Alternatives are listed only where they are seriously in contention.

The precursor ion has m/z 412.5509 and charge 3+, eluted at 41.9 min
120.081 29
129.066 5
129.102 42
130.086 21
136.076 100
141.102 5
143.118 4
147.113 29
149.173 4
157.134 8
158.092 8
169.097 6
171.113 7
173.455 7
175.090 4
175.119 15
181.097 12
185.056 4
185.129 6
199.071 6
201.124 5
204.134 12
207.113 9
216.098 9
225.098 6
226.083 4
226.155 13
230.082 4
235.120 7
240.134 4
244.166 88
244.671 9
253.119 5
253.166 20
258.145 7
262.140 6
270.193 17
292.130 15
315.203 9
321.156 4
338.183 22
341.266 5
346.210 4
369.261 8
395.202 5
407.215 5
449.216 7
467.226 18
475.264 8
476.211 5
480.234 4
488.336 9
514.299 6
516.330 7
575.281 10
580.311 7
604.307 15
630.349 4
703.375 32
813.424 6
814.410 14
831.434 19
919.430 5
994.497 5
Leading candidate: IGAYQVERDGK
Confidence: secure
Alternatives: none
Modified residues: none | Monoisotopic mass: 1234.6306 Da | Precursor mass error: +0.2 ppm | Intensity explained: 42% | Bonds covered: 8 of 10 | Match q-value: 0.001 | Protein: Translation initiation factor IF-2 (infB, Q8R5Z1) | Location: 276-286
Labelled peaks: 147.113 (y1); 204.134 (y2); 475.264 (y4); 604.307 (y5); 703.375 (y6); 831.434 (y7); 994.497 (y8); 171.113 (b2); 129.102 (y1-H2O); 130.086 (y1-NH3); 813.424 (y7-H2O); 814.410 (y7-NH3); 407.215 (y7-H2O++); 143.118 (a2); 292.130 (int GAY); 136.076 (immonium Y)

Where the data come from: Organism: Fusobacterium nucleatum subsp. nucleatum ATCC 23726. Sample details: strain: ATCC 23726; material: cells; genome: NZ_CP028109.1. enzyme=trypsin. These are HCD spectra acquired on Orbitrap Fusion.